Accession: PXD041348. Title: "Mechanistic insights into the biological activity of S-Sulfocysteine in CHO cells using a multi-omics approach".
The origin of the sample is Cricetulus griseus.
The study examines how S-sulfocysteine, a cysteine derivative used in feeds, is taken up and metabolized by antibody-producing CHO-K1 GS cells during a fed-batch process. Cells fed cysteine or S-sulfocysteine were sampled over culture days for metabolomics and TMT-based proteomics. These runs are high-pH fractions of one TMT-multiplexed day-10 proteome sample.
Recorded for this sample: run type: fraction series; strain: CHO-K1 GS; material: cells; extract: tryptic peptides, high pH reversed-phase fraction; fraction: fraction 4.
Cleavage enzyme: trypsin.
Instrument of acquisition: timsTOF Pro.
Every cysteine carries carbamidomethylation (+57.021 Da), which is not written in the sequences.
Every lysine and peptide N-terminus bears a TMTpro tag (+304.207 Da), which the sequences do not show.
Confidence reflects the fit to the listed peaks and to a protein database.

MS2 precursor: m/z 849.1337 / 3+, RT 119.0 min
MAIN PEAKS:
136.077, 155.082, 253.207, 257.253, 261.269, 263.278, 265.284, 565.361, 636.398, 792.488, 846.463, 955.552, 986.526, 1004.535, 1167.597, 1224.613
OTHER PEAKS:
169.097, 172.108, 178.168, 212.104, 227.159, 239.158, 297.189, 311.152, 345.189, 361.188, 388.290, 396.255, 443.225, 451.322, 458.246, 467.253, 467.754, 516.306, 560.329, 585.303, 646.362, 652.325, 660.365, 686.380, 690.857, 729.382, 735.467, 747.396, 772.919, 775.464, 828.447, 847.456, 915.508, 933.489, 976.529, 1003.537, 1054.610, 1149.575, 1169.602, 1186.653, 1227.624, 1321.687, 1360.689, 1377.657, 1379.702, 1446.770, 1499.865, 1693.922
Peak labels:
136.08,imm Y
212.10,int. GPG
451.32,y1
516.31,b2
565.36,y2
636.40,y3
660.37,b4
729.38,b5-H2O
735.47,y4
747.40,b5
775.46,y5-NH3
792.49,y5
828.45,b6-H2O
846.46,b6
933.49,b7
955.55,y6
986.53,b8-H2O
1004.54,b8
1054.61,y7
1149.58,b9-H2O
1167.60,b9
1224.61,b10
1321.69,b11
1360.69,b12-H2O
Peptide: PNSGSVSAYGPGLVYGVANK 99%
Formula: C102[13C]14H183N25[15N]4O34
Calculated monoisotopic mass: 2544.3833 Da
Matched intensity: 40%
Bond coverage: 16 of 19
Neutral mass: 2544.379 Da
Cleavage: one end was not made by the enzyme